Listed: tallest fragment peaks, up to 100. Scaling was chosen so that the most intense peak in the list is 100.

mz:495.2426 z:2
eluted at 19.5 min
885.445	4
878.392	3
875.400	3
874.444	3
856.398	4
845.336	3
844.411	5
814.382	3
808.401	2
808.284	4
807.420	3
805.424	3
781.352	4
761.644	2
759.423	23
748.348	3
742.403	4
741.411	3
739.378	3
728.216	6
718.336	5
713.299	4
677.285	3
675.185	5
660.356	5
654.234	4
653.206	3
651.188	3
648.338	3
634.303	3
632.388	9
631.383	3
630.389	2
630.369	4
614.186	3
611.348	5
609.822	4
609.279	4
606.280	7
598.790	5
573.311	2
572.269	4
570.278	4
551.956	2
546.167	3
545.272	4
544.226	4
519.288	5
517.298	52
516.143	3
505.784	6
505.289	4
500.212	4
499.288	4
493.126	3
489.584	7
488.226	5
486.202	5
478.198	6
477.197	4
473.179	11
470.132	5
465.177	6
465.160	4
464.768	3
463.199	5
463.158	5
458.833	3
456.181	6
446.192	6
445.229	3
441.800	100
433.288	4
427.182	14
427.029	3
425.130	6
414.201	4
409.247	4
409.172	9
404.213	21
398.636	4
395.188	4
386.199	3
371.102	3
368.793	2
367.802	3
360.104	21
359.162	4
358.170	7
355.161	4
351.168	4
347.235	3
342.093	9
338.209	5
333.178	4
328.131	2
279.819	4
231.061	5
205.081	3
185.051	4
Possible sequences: {"DDEIIAEGK": "99%"}
PTMs: none | Formula: C41H68N10O18 | Mass error: -0.7 ppm | Intensity explained: 25% | Bond coverage: 6 of 8 | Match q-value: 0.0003 | Source protein: Dihydroorotase (CCNA_00392, A0A0H3C5S1) | Protein positions: 424-432 | Observed mass: 988.471 Da | Order not fixed by the main ion series: E7-K9
Explained peaks: 333.178 is y3 | 404.213 is y4 | 517.298 is y5 | 630.389 is y6 | 759.423 is y7 | 874.444 is y8 | 231.061 is b2 | 360.104 is b3 | 386.199 is y4-H2O | 499.288 is y5-H2O | 741.411 is y7-H2O | 742.403 is y7-NH3 | 342.093 is b3-H2O

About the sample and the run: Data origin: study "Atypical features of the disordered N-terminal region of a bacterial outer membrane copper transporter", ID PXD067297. The sample was taken from Caulobacter vibrioides NA1000. The sample: strain: NA1000; medium: PYE. Enzyme: trypsin. Recorded on timsTOF Pro.